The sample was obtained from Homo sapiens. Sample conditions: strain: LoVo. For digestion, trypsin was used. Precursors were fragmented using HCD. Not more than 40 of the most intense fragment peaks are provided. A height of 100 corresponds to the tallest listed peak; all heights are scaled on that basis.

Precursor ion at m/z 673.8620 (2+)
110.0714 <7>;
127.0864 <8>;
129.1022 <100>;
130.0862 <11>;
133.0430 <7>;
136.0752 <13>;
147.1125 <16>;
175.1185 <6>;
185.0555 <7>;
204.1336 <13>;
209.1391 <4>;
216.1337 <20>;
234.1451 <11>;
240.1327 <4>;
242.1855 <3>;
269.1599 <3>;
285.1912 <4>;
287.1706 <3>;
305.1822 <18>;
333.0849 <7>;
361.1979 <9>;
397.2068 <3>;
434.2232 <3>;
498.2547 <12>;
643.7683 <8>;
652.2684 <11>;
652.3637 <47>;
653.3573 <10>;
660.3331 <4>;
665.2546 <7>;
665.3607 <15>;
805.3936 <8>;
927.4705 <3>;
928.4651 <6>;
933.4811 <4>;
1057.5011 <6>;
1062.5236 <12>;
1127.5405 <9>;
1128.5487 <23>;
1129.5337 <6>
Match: [+43.0058]-LKEKEELETGK
Confidence in the match: high, 99%
Elemental formula: C57H99N15O22
Theoretical neutral mass: 1345.7089 Da
Intensity explained: 43%
Bond coverage: 7 of 10
Order taken from the database: L1-K2, E5-L7
Labelled peaks:
110.0714 <7> "unknown";
127.0864 <8> "unknown";
129.1022 <100> "a1";
130.0862 <11> "y1-NH3";
133.0430 <7> "unknown";
136.0752 <13> "unknown";
147.1125 <16> "y1";
175.1185 <6> "unknown";
185.0555 <7> "unknown";
204.1336 <13> "y2";
209.1391 <4> "unknown";
216.1337 <20> "unknown";
234.1451 <11> "unknown";
240.1327 <4> "unknown";
242.1855 <3> "unknown";
269.1599 <3> "unknown";
285.1912 <4> "b2";
287.1706 <3> "y3-H2O";
305.1822 <18> "y3";
333.0849 <7> "unknown";
361.1979 <9> "unknown";
397.2068 <3> "b3-NH3";
434.2232 <3> "y4";
498.2547 <12> "unknown";
643.7683 <8> "unknown";
652.2684 <11> "unknown";
652.3637 <47> "unknown";
653.3573 <10> "b5-H2O";
660.3331 <4> "unknown";
665.2546 <7> "unknown";
665.3607 <15> "unknown";
805.3936 <8> "y7";
927.4705 <3> "unknown";
928.4651 <6> "unknown";
933.4811 <4> "y8";
1057.5011 <6> "unknown";
1062.5236 <12> "y9";
1127.5405 <9> "unknown";
1128.5487 <23> "unknown";
1129.5337 <6> "unknown"